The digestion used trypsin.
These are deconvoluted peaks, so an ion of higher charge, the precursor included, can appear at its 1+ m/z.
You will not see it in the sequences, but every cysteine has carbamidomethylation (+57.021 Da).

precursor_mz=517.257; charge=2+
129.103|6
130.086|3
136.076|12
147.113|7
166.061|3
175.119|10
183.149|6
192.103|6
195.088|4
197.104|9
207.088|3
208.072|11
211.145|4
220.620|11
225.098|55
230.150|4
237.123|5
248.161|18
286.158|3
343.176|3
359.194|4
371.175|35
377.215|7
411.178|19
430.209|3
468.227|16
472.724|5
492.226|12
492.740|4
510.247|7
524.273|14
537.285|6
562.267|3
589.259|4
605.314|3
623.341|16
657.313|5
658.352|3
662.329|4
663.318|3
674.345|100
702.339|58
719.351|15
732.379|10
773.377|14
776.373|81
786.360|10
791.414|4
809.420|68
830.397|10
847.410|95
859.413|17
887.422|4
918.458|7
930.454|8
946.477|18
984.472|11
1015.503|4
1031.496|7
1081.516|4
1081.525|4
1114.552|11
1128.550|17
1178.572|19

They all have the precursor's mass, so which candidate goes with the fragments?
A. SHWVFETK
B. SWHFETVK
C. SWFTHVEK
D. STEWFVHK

A - SHWVFETK.

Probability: 0.99
Peak identities: y1-H2O (129.10) | y1-NH3 (130.09) | y1 (147.11) | a2 (197.10) | b2-H2O (207.09) | b2 (225.10) | y2-H2O (230.15) | y2 (248.16) | y3-H2O (359.19) | b3 (411.18) | b4 (510.25) | y4 (524.27) | internal WVFE (562.27) | y5 (623.34) | b5 (657.31) | b6 (786.36) | y6-H2O (791.41) | y6 (809.42) | y7 (946.48)